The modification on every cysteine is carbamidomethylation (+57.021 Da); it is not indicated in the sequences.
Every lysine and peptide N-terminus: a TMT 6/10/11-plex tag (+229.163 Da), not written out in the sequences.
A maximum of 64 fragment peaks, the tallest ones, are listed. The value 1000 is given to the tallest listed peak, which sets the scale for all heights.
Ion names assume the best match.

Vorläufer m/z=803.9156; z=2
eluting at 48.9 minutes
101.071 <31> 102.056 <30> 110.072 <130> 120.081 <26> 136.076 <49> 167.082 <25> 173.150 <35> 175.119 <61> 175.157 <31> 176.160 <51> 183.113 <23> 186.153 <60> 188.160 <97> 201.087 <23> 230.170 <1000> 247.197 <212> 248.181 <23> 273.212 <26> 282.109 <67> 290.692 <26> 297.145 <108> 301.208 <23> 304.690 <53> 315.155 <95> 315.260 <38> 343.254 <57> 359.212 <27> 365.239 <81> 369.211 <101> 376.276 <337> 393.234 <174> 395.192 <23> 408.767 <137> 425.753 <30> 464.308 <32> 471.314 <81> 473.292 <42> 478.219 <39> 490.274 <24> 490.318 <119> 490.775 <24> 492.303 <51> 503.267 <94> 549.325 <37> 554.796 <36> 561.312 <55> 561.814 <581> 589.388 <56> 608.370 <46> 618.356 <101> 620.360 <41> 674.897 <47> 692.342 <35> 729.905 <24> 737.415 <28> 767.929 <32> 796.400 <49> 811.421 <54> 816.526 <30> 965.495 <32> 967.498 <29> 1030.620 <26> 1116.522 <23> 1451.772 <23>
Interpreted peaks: 376.276: y1+ +K, 796.400: y4+ +SW(diox)D, 393.234: b1+ +Y, 492.303: b2+ +V, 549.325: b3+ +G, 811.421: b5+ +FD, 1116.522: b7+ +SW(diox), 473.292: y2-H2O+, 692.342: y3-NH3+, 365.239: a1+, 464.308: a2+, 120.081: immonium F, 136.076: immonium Y, 230.170: tag ion
Proposed peptide: YVGFDSW(diox)DK [very likely]
Formula: C69[13C]8H109N13[15N]2O22
Backbone bonds with an ion: 6 of 8
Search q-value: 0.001
Species: Mus musculus
Neutral mass: 1605.817 Da
Stretches of unproven order: F4-D5, S6-W7

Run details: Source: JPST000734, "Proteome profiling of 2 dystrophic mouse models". The specimen is from Mus musculus. Conditions of this sample: strain: C57BL/6 background; material: tibialis anterior muscle; health: mixed: healthy and Duchenne muscular dystrophy models; time: 16 weeks of age; multiplexed genotypes: wild type, mdx, mdx52 (3 mice each); fraction: IEF fraction 35. Proteins were digested with trypsin. Acquired on Q Exactive with HCD.